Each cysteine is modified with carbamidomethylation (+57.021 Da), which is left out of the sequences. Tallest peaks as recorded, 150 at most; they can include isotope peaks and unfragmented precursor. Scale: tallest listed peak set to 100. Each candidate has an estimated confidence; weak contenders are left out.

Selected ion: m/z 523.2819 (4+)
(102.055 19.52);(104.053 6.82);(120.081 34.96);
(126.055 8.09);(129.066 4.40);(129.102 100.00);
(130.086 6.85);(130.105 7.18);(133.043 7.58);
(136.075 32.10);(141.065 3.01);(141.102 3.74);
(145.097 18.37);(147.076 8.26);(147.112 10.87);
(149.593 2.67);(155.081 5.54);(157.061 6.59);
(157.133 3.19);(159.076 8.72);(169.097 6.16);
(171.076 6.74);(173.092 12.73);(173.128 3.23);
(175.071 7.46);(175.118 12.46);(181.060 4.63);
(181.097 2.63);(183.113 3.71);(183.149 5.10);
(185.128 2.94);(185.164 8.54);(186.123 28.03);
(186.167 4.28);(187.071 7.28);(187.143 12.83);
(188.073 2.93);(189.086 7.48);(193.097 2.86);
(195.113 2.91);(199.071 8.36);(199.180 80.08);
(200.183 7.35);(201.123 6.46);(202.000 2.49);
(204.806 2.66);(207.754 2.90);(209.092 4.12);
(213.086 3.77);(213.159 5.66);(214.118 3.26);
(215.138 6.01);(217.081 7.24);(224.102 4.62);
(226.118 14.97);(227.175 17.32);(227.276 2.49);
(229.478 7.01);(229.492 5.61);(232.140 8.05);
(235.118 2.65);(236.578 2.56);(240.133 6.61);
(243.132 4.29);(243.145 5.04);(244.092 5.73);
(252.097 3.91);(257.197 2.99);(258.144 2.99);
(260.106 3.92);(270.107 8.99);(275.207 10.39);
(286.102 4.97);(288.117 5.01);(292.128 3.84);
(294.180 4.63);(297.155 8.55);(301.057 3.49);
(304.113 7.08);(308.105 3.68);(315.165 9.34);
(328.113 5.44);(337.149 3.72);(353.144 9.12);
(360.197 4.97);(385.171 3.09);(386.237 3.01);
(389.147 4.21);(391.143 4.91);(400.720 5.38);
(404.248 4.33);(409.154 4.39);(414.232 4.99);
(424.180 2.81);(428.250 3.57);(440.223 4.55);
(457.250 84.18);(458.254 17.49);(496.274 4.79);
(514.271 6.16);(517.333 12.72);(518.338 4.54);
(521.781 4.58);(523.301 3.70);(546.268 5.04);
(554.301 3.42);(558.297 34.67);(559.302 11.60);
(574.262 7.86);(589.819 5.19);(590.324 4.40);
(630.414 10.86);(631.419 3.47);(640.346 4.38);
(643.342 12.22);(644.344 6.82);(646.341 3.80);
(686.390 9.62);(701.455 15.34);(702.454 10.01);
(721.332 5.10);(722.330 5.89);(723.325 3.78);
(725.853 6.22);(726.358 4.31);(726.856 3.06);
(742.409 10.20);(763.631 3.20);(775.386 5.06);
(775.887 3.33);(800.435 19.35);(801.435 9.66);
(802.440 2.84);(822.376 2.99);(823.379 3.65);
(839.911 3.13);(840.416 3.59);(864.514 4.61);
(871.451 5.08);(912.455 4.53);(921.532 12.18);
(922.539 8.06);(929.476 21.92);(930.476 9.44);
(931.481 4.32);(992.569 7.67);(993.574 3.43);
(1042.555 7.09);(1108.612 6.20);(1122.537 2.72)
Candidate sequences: {"LIGKEVCFTIENKTPQGR": "high, 99%"}
PTMs: only the fixed ones | Chemical formula: C91H152N26O28S | Share of listed intensity explained: 39% | Bonds covered: 13 of 17 | Source protein: Staphylococcal nuclease domain-containing protein 1 (SND1, Q7KZF4) | Position in protein: 90-107 | Species: Homo sapiens | Measured neutral mass: 2089.098 Da
Fragment assignments: 102.055 (immonium E); 120.081 (immonium F); 133.043 (immonium C(cam)); 175.118 (y1); 199.180 (a2); 200.183 (a2+i); 227.175 (b2); 232.140 (y2); 297.155 (int(GKE-H2O)); 315.165 (int(GKE)); 360.197 (y3); 389.147 (int(EVC)); 391.143 (int(CFT-H2O)); 400.720 (b7(2+)); 409.154 (int(CFT)); 414.232 (int(GKEV)); 428.250 (int(IGKE)); 440.223 (y4-NH3); 457.250 (y4); 458.254 (y4+i); 558.297 (y5); 559.302 (y5+i); 686.390 (y6); 725.853 (y12(2+)); 726.358 (y12(2+)+i); 726.856 (y12(2+)+2i); 775.386 (y13(2+)); 775.887 (y13(2+)+i); 800.435 (b7); 801.435 (b7+i); 802.440 (b7+2i); 839.911 (y14(2+)); 840.416 (y14(2+)+i); 912.455 (y8-NH3); 929.476 (y8); 930.476 (y8+i); 931.481 (y8+2i); 1042.555 (y9)
Likely co-fragmented peptide: ESATADAGYAILEKK [z=3] - 147.112 (y1); 217.081 (b2); 275.207 (y2); 288.117 (b3); 404.248 (y3); 517.333 (y4); 630.414 (y5); 701.455 (y6); 864.514 (y7); 921.532 (y8); 992.569 (y9)

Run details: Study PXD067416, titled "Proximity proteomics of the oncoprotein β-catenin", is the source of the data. organism=Homo sapiens. The sample: strain: HEK293T; material: cells, streptavidin pull-down of biotinylated proteins; treatment: biotin; dose: 500 µM biotin; time: 3 h biotin labelling; medium: DMEM with 10% fetal bovine serum. The enzyme used for digestion was trypsin. Instrument: LTQ Orbitrap Velos, HCD.